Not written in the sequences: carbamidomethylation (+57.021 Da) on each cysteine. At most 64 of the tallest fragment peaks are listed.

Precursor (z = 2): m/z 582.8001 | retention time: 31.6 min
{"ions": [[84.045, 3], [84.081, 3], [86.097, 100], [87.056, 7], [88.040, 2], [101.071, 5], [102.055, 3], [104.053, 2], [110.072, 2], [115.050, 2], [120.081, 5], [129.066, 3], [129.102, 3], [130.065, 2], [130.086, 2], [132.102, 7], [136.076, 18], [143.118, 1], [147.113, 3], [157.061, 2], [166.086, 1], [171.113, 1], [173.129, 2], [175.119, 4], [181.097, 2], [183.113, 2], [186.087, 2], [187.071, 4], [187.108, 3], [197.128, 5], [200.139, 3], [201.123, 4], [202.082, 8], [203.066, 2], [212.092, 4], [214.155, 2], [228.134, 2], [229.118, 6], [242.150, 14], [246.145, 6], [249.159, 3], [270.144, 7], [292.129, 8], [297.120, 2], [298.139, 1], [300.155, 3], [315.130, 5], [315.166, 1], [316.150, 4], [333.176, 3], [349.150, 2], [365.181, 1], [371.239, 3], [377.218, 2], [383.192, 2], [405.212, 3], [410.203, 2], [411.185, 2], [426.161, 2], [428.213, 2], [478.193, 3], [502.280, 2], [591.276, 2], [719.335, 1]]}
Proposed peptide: GAIYQGEISNL
Est. probability: 0.99
Elemental formula: C51H81N13O18; Monoisotopic mass: 1163.5823 Da; Share of listed intensity explained: 75%; Backbone bonds with an ion: 7 of 10; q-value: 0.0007; Order not shown by the fragments: G1-A2, Q5-E7
Labelled peaks:
84.05  imm. E-H2O
86.10  imm. L/I
87.06  imm. N
101.07  a2
102.06  imm. E
129.07  b2
132.10  y1
136.08  imm. Y
173.13  int IS-CO
183.11  int IS-H2O
186.09  int QG
187.07  int GE
201.12  int IS
202.08  int SN
214.16  a3
228.13  y2-H2O
229.12  y2-NH3
242.15  b3
246.15  y2
292.13  int YQ
297.12  int QGE-H2O
300.16  int GEI
315.13  int QGE
315.17  y3-H2O
316.15  y3-NH3
333.18  y3
349.15  int YQG
377.22  a4
405.21  b4
428.21  int QGEI
478.19  int YQGE
719.34  b7

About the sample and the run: The protein sample was treated with trypsin for digestion. These are HCD spectra acquired on Q Exactive.